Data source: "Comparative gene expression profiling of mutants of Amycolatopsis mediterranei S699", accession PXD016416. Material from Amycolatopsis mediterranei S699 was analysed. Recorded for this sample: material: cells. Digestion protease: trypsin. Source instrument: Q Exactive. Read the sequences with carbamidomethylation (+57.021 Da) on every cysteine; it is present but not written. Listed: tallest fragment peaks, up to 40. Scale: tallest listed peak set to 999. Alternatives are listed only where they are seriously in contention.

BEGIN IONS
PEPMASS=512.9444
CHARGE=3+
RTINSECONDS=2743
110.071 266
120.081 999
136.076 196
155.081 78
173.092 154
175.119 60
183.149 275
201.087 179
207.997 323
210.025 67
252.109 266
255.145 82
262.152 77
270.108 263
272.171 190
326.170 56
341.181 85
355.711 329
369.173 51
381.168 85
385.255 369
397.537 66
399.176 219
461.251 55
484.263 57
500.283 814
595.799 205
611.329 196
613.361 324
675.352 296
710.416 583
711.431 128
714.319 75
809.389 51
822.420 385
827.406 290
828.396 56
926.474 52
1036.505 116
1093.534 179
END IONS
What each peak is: 175.119 = y1 +R; 272.171 = y2 +P; 385.255 = y3 +I; 500.283 = y4 +D; 613.361 = y5 +I; 710.416 = y6 +P; 355.711 = y6 2+; 252.109 = b2 +HN; 399.176 = b3 +F; 611.329 = b5 +LV; 827.406 = b7 +TD; 255.145 = y2-NH3; 381.168 = b3-H2O; 809.389 = b7-H2O; 326.170 = int. DPI; 110.071 = imm(H); 120.081 = imm(F)
Possible identities:
1) HNFLVTDPIDIPR [very high, 99%]
Mods: none | Molecular formula: C70H109N19O20 | Monoisotopic mass: 1535.8096 Da | Bond coverage: 9 of 12 | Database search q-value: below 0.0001 | Observed mass: 1535.811 Da | Order taken from the database: H1-N2, L4-V5, T6-D7